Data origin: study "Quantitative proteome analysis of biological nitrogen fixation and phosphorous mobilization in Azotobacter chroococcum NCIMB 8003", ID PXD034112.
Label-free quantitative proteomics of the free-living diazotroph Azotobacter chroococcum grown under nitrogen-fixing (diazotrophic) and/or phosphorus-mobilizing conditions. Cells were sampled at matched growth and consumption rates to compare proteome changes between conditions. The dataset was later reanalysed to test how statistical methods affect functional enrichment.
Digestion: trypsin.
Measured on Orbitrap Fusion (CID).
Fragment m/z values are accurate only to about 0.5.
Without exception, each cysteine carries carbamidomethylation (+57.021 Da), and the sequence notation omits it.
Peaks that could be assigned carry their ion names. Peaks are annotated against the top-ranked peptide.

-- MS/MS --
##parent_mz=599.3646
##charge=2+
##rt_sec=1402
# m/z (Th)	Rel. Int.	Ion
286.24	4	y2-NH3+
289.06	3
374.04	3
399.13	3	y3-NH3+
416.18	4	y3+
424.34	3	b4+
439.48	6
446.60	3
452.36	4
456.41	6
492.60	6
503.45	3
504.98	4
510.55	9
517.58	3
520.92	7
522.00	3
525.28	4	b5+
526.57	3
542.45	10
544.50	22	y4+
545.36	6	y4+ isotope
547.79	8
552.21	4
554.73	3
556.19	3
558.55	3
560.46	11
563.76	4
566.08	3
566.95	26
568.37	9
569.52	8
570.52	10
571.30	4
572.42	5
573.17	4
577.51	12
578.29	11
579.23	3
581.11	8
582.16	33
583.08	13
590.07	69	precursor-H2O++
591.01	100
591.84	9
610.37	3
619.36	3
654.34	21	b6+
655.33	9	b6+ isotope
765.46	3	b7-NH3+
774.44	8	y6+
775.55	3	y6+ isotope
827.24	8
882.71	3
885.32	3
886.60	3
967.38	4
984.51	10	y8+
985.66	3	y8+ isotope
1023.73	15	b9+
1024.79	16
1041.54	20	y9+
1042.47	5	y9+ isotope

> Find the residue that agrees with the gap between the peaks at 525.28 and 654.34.
The gap equals 129.06 and corresponds to glutamate (E), which has a residue mass of 129.04.

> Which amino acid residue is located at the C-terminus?
Arginine [R].

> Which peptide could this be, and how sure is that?
RGPLTEKLQR (prob. 0.99)

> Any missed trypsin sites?
2 missed: after R1 and K7.

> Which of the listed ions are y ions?
y3, y4, y6, y8 and y9.

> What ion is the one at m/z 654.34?
The ion at m/z 654.34 is b6+, corresponding to the first 6 residues (RGPLTE), charge 1+.

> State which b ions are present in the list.
b4, b5, b6 and b9.